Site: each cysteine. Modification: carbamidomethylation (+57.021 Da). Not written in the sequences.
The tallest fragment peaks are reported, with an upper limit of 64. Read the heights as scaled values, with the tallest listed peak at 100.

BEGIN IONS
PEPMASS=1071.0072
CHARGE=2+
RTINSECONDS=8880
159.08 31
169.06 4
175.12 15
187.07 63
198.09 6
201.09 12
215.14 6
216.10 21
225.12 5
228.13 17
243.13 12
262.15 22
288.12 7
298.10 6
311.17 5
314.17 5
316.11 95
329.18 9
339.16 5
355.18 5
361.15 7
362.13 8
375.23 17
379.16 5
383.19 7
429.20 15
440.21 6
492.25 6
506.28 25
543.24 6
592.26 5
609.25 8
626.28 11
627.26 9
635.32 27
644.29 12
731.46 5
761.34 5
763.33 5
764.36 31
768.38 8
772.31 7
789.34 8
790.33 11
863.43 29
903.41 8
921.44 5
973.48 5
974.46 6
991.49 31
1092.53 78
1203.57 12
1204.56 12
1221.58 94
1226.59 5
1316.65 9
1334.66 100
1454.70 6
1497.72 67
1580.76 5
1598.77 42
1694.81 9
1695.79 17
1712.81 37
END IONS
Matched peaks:
159.08  a2+
169.06  b2-H2O+
175.12  y1+
187.07  b2+
198.09  NT-H2O internal
201.09  AE internal
215.14  EL-CO internal
216.10  NT internal
225.12  EL-H2O internal
228.13  LN internal
243.13  EL internal
262.15  y2+
288.12  a3+
298.10  b3-H2O+
311.17  LNT-H2O internal
314.17  AEL internal
316.11  b3+
329.18  LNT internal
361.15  NTY-H2O internal
375.23  y3+
379.16  NTY internal
429.20  b4+
492.25  LNTY internal
506.28  y4+
543.24  b5+
626.28  b6-H2O+
627.26  b6-NH3+
635.32  y5+
644.29  b6+
764.36  y6+
789.34  b7-H2O+
790.33  b7-NH3+
863.43  y7+
903.41  b8-NH3+
973.48  y8-H2O+
974.46  y8-NH3+
991.49  y8+
1092.53  y9+
1203.57  y10-H2O+
1204.56  y10-H2O+ 13C
1221.58  y10+
1316.65  y11-H2O+
1334.66  y11+
1497.72  y12+
1580.76  y13-H2O+
1598.77  y13+
1694.81  y14-H2O+
1695.79  y14-NH3+
1712.81  y14+
Proposed peptide: DAELNTYLETQVEEMLSR
Confidence: 0.99
Modified residues: none; Theoretical neutral mass: 2139.9994 Da; Error: +0.2 ppm; Intensity explained: 92%; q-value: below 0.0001; Protein's organism: Dicentrarchus labrax

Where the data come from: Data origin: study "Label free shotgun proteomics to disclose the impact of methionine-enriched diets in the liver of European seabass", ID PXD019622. The sample originates from Dicentrarchus labrax. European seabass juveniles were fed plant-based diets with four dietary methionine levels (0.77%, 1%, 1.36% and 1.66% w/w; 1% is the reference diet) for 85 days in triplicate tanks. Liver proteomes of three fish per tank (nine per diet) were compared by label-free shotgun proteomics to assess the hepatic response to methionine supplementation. Conditions of this sample: material: liver; time: 85 days of feeding. Digestion: trypsin. Analysis was carried out on Q Exactive.